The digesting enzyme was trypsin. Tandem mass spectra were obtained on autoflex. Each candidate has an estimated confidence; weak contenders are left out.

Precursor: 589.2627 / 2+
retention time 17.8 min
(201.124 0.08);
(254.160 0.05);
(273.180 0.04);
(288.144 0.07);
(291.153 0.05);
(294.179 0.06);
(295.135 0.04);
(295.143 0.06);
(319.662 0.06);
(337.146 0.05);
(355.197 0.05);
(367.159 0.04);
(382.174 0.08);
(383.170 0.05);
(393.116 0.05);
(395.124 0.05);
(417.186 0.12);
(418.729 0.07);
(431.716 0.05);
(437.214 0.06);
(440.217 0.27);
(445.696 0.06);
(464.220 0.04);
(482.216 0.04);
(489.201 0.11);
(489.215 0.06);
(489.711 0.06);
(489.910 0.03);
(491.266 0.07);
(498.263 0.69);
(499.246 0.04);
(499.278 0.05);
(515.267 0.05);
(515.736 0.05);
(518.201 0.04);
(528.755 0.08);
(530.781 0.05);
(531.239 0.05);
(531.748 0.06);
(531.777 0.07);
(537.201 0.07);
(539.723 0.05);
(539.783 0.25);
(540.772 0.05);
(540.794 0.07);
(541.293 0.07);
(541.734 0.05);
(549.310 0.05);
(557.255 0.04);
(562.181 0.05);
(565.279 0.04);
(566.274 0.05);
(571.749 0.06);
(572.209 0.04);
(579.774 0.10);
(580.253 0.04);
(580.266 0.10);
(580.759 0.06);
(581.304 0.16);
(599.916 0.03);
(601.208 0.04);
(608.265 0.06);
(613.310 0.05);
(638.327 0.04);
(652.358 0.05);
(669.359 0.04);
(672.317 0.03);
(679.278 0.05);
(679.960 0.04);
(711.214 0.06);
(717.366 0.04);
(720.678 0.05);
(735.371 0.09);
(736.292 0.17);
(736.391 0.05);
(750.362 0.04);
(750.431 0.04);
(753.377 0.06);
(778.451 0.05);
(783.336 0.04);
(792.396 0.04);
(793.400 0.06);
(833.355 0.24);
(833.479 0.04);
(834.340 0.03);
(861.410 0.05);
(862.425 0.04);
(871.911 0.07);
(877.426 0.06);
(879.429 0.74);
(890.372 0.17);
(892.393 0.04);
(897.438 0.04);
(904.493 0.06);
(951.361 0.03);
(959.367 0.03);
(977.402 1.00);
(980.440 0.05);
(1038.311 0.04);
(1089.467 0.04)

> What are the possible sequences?
1. TVSGPGT[Phospho]PEPR (99%)

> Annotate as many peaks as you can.
- 498.263: y4
- 679.278: y5
- 736.292: y6
- 833.355: y7
- 417.186: y7^2
- 890.372: y8
- 445.696: y8^2
- 977.402: y9
- 489.215: y9^2
- 201.124: b2
- 499.246: b6
- 254.160: y2-H2O
- 581.304: y5-H3PO4
- 291.153: y5-H3PO4^2
- 638.327: y6-H3PO4
- 319.662: y6-H3PO4^2
- 735.371: y7-H3PO4
- 792.396: y8-H3PO4
- 879.429: y9-H3PO4
- 440.217: y9-H3PO4^2
- 580.266: precursor-H2O^2
- 580.759: precursor-NH3^2
- 393.116: GPGT[Phospho] internal

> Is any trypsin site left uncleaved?
No missed cleavages.